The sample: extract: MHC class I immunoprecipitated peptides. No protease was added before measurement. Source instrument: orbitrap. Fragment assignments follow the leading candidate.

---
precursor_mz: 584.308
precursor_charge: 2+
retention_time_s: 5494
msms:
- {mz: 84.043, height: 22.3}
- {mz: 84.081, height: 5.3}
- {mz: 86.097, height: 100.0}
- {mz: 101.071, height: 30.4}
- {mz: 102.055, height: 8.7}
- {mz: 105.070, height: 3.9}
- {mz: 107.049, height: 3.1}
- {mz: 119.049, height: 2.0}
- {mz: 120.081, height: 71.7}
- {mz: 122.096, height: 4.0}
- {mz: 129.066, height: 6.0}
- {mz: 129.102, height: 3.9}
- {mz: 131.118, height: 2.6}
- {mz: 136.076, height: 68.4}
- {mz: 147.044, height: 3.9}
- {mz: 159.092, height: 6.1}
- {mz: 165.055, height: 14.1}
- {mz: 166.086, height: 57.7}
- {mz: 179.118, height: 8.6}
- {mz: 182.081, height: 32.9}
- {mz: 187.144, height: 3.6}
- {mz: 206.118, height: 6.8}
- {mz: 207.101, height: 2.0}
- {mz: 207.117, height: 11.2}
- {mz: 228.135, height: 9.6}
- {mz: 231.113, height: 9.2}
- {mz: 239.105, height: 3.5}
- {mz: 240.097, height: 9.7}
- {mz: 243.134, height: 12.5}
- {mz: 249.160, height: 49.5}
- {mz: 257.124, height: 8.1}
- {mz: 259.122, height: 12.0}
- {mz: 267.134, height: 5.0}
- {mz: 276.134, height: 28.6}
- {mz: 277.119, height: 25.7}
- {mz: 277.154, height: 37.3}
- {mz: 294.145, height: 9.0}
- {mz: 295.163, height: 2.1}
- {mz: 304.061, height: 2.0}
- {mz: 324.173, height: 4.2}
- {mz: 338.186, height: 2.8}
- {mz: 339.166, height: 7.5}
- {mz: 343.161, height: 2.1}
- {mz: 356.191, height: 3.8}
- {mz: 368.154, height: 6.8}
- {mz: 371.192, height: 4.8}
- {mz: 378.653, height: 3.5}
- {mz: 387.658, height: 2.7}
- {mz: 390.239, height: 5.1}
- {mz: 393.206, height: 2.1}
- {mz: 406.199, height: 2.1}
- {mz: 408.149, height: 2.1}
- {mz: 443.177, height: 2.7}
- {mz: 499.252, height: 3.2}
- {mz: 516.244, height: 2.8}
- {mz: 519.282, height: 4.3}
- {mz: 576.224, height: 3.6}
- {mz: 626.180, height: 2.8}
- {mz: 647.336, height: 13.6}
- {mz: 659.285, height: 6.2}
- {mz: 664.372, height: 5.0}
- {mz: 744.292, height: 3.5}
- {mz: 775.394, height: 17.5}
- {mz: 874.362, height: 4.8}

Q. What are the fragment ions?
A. 166.086 [y(1)], 294.145 [y(2)], 393.206 [y(3)], 277.154 [b(2)], 390.239 [b(3)], 519.282 [b(4)], 647.336 [b(5)], 775.394 [b(6)], 276.134 [y(2)-H2O], 277.119 [y(2)-NH3], 249.160 [a(2)], 228.135 [internal QV], 243.134 [internal LE], 257.124 [internal QQ], 356.191 [internal QQV], 371.192 [internal LEQ], 406.199 [internal YLE], 499.252 [internal LEQQ], 86.097 [L/I immonium], 101.071 [Q immonium], 102.055 [E immonium], 120.081 [F immonium], 136.076 [Y immonium]

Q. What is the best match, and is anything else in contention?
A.
* LYLEQQVQF | 99%

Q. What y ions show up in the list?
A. y1, y2 and y3.

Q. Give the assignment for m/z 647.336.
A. m/z 647.336 = b(5); the first 5 residues (LYLEQ), charge 1+.

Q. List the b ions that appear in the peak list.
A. b2, b3, b4, b5 and b6.